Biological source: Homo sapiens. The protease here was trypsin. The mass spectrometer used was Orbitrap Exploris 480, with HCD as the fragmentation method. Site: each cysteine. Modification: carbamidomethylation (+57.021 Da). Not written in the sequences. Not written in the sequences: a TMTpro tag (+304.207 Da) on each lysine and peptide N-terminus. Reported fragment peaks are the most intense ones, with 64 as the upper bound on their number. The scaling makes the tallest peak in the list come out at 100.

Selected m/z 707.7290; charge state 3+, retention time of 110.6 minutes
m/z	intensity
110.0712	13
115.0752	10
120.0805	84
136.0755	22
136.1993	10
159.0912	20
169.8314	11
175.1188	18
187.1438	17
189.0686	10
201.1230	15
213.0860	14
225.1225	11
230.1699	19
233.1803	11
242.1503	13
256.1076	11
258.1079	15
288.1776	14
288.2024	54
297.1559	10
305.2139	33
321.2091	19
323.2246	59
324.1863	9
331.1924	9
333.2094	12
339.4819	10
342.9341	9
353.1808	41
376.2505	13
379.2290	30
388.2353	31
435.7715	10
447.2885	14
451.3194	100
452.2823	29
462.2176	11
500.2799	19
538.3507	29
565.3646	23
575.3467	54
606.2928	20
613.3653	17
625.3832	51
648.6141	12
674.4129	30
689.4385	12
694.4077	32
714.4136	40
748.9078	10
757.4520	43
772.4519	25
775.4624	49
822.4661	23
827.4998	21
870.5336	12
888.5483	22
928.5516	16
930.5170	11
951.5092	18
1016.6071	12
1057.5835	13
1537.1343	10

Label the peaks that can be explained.
y1 +R 175.12
y2 +L 288.20
y4 +PD 500.28
y5 +I 613.37
y6 +T 714.41
y7 +I 827.50
y8 +T 928.55
y9 +E 1057.58
b1 +F 452.28
b2 +L 565.36
b3 +E 694.41
b4 +Q 822.47
b5 +E 951.51
imm(F) 120.08
cleaved tag 305.21

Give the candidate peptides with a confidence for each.
1. FLEQELETITIPDLR (very high)
Looks chimeric with: AAQVTIQSSGTFSSK, 3+, precursor 707.40. Ions: b2 447.29, y1 451.32, y2 538.35, b3 575.35, y3 625.38, b4 674.41, y4 772.45, b5 775.46, b6 888.55, y6 930.52, b7 1016.61